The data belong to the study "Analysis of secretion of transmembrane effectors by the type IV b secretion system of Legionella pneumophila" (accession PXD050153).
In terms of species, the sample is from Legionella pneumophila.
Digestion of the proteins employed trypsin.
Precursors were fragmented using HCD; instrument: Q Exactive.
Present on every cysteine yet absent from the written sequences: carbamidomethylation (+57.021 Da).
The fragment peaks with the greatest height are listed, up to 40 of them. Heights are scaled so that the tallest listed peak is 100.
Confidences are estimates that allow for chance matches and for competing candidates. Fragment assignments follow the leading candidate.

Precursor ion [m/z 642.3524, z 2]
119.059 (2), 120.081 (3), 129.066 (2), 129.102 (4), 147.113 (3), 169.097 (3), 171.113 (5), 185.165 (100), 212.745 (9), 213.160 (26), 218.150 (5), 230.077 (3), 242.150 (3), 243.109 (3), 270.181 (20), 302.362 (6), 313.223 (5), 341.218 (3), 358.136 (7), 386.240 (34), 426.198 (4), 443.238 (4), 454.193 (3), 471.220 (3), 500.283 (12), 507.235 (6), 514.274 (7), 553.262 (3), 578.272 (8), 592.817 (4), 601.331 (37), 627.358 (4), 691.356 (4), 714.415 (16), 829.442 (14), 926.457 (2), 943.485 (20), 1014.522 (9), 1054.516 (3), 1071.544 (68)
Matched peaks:
- 147.113: y1 +K
- 218.150: y2 +A
- 386.240: y4 +PA
- 500.283: y5 +N
- 601.331: y6 +T
- 714.415: y7 +I
- 829.442: y8 +D
- 943.485: y9 +N
- 1014.522: y10 +A
- 1071.544: y11 +G
- 592.817: y12++ +I
- 213.160: b2 +VI
- 270.181: b3 +G
- 341.218: b4 +A
- 129.102: y1-H2O
- 926.457: y9-NH3
- 1054.516: y11-NH3
- 553.262: b6-NH3
- 185.165: a2
- 313.223: a4
- 129.066: GA internal
- 169.097: PA internal
- 171.113: IG internal
- 230.077: ND internal
- 242.150: IGA internal
- 243.109: GAN internal
- 358.136: GAND internal
Peptide: VIGANDITNPAAK (99%)
Formula: C55H94N16O19
Calculated monoisotopic mass: 1282.6881 Da
Precursor error: +1.7 ppm
Bonds covered: 11 of 12
Precursor neutral mass: 1282.690 Da